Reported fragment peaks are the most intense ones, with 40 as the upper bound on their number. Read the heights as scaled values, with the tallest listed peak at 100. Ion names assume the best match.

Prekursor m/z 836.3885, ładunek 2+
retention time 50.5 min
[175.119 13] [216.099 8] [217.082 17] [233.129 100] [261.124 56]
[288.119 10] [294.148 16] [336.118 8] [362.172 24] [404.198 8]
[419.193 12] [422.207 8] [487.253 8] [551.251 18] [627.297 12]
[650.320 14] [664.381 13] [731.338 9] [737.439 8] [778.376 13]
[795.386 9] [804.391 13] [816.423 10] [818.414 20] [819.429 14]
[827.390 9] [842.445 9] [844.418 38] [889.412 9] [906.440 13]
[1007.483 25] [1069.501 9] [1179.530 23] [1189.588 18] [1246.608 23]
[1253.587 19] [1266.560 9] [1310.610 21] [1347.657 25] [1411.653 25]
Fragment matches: 294.148: y2 +M[+15.9949]K | 422.207: y3 +Q | 551.251: y4 +E | 650.320: y5 +V | 778.376: y6 +Q | 906.440: y7 +Q | 1069.501: y8 +Y | 1253.587: y10 +PS | 627.297: y10++ | 1310.610: y11 +G | 1411.653: y12 +T | 261.124: b2 +PY | 362.172: b3 +T | 419.193: b4 +G | 404.198: y3-H2O | 487.253: y4-CH4SO | 842.445: y7-CH4SO | 889.412: y7-NH3 | 1189.588: y10-CH4SO | 1246.608: y11-CH4SO | 1347.657: y12-CH4SO | 233.129: a2 | 804.391: parent-CH4SO++ | 827.390: parent-H2O++
Rank 1: PYTGPSYQQVEQM[+15.9949]K
Assignment confidence: near certain
PTMs: oxidation on M13 | Formula: C73H110N18O25S | Monoisotopic mass: 1670.7610 Da | Error: +0.9 ppm | Taxon: Bombyx mori | Measured neutral mass: 1670.762 Da | Residues whose order the peaks leave open: P1-Y2, P5-S6, M13-K14

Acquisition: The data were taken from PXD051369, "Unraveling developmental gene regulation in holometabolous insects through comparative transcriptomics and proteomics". The sample was taken from Bombyx mori. Proteolytic enzyme: trypsin. Run on Orbitrap Exploris 480, fragmented with HCD.